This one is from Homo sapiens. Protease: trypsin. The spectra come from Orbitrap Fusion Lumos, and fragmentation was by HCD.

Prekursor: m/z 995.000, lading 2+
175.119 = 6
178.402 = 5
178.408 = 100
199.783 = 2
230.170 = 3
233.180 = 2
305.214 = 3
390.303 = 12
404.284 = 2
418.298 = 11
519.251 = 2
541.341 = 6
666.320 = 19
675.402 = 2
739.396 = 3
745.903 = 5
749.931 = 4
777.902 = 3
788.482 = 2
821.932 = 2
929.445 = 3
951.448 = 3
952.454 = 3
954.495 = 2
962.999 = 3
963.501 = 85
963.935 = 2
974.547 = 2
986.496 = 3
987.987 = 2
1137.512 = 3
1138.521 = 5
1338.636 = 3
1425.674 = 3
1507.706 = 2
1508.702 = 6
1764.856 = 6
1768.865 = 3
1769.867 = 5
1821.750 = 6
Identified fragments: 175.119: y1 | 519.251: y4 | 666.320: y5 | 951.448: y8 | 1137.512: y10 | 418.298: b1 | 739.396: b4 | 1507.706: y14-CH4SO | 675.402: b4-CH4SO | 788.482: b5-CH4SO | 974.547: b7-CH4SO | 390.303: a1 | 962.999: parent-CH4SO++ | 305.214: cleaved tag | 952.454: y8 iso1
Possible identities:
* (+304.21)-IM(+15.99)SSIGEGIDFSQER | 99%
Elemental formula: C78[13C]7H138N20[15N]2O30S; Monoisotopic mass: 1987.9845 Da; Intensity explained: 22%; Bonds covered: 7 of 14; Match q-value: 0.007; Source protein: Ankyrin repeat and SAM domain-containing protein 1A (ANKS1A, Q92625); Position in protein: 674-688; Neutral mass: 1987.985 Da